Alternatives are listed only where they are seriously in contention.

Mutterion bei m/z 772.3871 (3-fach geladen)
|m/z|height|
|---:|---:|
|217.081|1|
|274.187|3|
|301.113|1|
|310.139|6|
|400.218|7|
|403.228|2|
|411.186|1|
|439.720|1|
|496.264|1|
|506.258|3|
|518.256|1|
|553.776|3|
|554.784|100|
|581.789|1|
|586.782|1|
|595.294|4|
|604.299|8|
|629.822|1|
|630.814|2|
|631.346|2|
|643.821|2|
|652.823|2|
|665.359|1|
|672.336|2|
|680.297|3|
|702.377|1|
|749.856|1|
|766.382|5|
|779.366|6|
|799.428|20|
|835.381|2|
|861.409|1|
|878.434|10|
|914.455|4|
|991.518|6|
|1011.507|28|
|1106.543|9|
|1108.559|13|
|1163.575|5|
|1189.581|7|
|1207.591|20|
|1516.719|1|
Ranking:
  NGEEIHVVLDTPPDPALDEVR: 99%
Share of listed intensity explained: 95%
Bonds covered: 14 of 20
Stretches of unproven order: N1-E3, E4-H6, A16-L17, V20-R21
Peaks accounted for: 554.784 [y10++]; 1011.507 [y9]; 799.428 [y7]; 1207.591 [b11]; 1108.559 [y10]; 878.434 [b8]; 1106.543 [b10]; 604.299 [b11++]; 1189.581 [b11-H2O]; 400.218 [y7++]; 310.139 [int PPD]; 991.518 [b9]; 779.366 [b7]; 766.382 [p-H2O+++]; 595.294 [b11-H2O++]; 914.455 [y8]; 506.258 [y9++]; 553.776 [b10++]; 680.297 [b6]; 274.187 [y2]; 403.228 [y3]; 643.821 [b12-H2O++]; 652.823 [b12++]; 518.256 [y4]; 496.264 [b9++]; 749.856 [b14-H2O++]; 301.113 [b3]; 217.081 [int DT]; 861.409 [b8-NH3]; 702.377 [y6]; 411.186 [int DTPP]; 1516.719 [b14]; 439.720 [b8++]

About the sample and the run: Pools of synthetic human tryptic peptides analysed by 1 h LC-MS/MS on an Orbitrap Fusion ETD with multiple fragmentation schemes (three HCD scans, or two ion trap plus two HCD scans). Recorded for this sample: run type: standard. The spectra were recorded with HCD fragmentation. No biological sample was used; the peptides were synthesised.